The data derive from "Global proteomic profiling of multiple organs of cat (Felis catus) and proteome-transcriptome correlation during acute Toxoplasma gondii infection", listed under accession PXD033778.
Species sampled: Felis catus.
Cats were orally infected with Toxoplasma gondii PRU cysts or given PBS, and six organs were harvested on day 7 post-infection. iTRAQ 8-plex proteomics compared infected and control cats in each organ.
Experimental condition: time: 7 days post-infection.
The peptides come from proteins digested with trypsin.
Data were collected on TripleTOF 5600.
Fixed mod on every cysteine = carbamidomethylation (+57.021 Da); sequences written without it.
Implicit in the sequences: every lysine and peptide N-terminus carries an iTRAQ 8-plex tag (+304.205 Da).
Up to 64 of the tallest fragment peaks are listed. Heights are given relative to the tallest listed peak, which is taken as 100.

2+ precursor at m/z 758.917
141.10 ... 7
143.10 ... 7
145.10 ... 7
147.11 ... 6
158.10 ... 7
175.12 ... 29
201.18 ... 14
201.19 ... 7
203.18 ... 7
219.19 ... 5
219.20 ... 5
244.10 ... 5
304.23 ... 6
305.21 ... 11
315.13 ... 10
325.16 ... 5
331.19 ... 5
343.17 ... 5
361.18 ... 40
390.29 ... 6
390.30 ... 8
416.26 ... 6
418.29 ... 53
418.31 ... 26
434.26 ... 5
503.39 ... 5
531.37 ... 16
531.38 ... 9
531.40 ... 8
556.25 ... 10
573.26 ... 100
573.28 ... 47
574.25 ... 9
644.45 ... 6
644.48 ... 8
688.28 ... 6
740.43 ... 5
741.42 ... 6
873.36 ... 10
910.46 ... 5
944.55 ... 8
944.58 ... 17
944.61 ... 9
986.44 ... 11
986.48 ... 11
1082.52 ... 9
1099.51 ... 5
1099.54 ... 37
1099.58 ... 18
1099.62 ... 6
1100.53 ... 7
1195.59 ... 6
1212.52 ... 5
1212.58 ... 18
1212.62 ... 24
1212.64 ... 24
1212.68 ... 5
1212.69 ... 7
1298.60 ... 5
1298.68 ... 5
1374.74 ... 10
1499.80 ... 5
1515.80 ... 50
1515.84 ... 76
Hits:
  IILANDPDADR: 99%
Modifications: only the fixed ones; Elemental formula: C58[13C]7H109N18[15N]O22; Calculated mass: 1515.8200 Da; Explained intensity: 39%; Bonds covered: 7 of 10; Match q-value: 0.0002; Source protein: Phosphoglucomutase 2 (PGM2, A0ABI7YVM4); Protein positions: 317-327
Fragment assignments: [(573.26, "y5"), (418.29, "b1"), (361.18, "y3"), (1099.54, "y10"), (175.12, "y1"), (944.58, "b6"), (986.44, "y9"), (873.36, "y8"), (531.38, "b2"), (1082.52, "y10-NH3"), (644.48, "b3"), (390.30, "a1"), (158.10, "y1-NH3"), (688.28, "y6"), (343.17, "y3-H2O"), (503.39, "a2")]